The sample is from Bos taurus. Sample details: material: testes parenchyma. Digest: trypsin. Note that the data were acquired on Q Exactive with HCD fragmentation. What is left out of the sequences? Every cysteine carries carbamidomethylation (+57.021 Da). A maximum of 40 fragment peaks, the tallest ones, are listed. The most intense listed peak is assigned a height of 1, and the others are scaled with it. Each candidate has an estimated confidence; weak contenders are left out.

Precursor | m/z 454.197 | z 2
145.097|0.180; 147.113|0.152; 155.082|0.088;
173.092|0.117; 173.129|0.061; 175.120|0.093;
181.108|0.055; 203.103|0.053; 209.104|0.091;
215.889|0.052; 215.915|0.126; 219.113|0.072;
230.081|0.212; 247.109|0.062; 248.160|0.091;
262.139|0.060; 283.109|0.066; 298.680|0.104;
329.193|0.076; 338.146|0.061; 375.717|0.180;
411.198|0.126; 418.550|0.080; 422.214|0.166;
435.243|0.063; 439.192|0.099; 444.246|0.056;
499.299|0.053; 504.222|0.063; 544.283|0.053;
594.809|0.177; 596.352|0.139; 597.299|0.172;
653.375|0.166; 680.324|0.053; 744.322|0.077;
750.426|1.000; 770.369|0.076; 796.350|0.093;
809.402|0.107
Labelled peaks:
147.113 → y1 +K
262.139 → y2 +D
597.299 → y5 +SFT
744.322 → y6 +M[Oxidation]
680.324 → y6-CH4SO
247.109 → b2-CH4SO
283.109 → a2
Suggested sequence: YM[Oxidation]SFTDK
Est. probability: 0.90
Other contenders: none
Modified residues: oxidation on M2 | Matched intensity: 13% | Protein match: Serine/threonine-protein kinase PAK 1 (PAK1, Q08E52) | Organism: Bos taurus | Precursor neutral mass: 906.379 Da
Apparently also in the isolation window: ATTEAHPGPGIGPR/3 at m/z 454.24, with b2 173.092, y1 175.120, y3 329.193, y5 499.299, y6 596.352, y7 653.375, y8 750.426